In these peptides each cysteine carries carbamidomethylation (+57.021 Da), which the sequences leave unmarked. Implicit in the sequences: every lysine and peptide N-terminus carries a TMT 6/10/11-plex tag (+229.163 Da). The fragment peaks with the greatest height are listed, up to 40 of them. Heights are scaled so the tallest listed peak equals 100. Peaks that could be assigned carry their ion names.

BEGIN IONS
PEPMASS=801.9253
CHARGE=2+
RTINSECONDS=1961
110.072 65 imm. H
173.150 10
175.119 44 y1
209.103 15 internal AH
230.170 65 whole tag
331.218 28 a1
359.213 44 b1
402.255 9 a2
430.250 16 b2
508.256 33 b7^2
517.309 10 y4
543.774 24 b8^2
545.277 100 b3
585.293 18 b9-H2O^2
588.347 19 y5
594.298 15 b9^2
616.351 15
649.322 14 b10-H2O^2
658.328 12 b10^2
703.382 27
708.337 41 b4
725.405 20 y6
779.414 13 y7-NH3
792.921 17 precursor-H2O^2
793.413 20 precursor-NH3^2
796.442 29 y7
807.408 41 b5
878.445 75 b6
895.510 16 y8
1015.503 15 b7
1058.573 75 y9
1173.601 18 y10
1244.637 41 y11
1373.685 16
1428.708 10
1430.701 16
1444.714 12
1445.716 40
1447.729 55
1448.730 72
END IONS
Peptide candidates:
* EADYVAHATQLR - 99%
PTMs: only the fixed ones
Chemical formula: C67[13C]4H112N19[15N]O22
Matched intensity: 78%
Cleavages seen: 11 of 11
Protein's organism: Rattus norvegicus
Residues the ladder does not order: none

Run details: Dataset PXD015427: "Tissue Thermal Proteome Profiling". The sample comes from Rattus norvegicus. Enzymatic digestion was performed using trypsin. Measured on Q Exactive (HCD).